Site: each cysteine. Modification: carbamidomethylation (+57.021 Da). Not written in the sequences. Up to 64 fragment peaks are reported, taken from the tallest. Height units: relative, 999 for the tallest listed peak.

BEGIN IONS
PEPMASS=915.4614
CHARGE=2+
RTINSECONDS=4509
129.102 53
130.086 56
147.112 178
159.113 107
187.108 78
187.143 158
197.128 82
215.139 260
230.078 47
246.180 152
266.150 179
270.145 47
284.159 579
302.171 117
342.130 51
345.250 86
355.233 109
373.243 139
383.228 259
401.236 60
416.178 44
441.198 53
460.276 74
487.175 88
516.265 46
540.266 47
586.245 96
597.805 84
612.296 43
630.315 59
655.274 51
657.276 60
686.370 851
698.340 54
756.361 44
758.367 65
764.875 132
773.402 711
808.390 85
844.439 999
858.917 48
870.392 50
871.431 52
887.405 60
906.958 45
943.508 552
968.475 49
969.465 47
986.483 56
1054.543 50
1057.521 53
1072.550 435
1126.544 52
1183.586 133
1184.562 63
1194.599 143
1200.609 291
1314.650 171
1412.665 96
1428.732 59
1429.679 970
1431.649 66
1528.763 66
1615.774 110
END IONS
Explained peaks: 147.112 y1 +K; 246.180 y2 +V; 345.250 y3 +V; 460.276 y4 +D; 686.370 y6 +PE; 773.402 y7 +S; 844.439 y8 +A; 943.508 y9 +V; 1072.550 y10 +E; 1200.609 y11 +Q; 1314.650 y12 +N; 1429.679 y13 +N(deam); 764.875 y14^2 +V; 1615.774 y15 +S; 808.390 y15^2; 858.917 y16^2 +T; 215.139 b2 +IT; 302.171 b3 +S; 401.236 b4 +V; 516.265 b5 +N(deam); 758.367 b7 +NQ; 887.405 b8 +E; 986.483 b9 +V; 1057.521 b10 +A; 129.102 y1-H2O; 130.086 y1-NH3; 1054.543 y10-H2O; 1183.586 y11-NH3; 756.361 y14-NH3^2; 197.128 b2-H2O; 284.159 b3-H2O; 383.228 b4-H2O; 612.296 b6-H2O; 968.475 b9-H2O; 1126.544 b11-H2O; 187.143 a2; 373.243 a4; 159.113 internal SV-CO; 187.108 internal SV; 230.078 internal N(deam)N; 342.130 internal PED; 416.178 internal SVN(deam)N; 441.198 internal PEDV; 487.175 internal N(deam)NQE; 540.266 internal PEDVV
Rank 1: ITSVN(deam)NQEVASPEDVVK
Conf.: near certain, 99%
Molecular formula: C77H128N20O31 | Precursor mass error: +1.5 ppm | Matched intensity: 86% | Backbone bonds with an ion: 15 of 16 | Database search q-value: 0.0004

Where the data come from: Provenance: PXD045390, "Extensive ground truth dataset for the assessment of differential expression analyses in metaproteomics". Cleaved with trypsin. Instrument used: Orbitrap Exploris 480. Fragmentation used: HCD.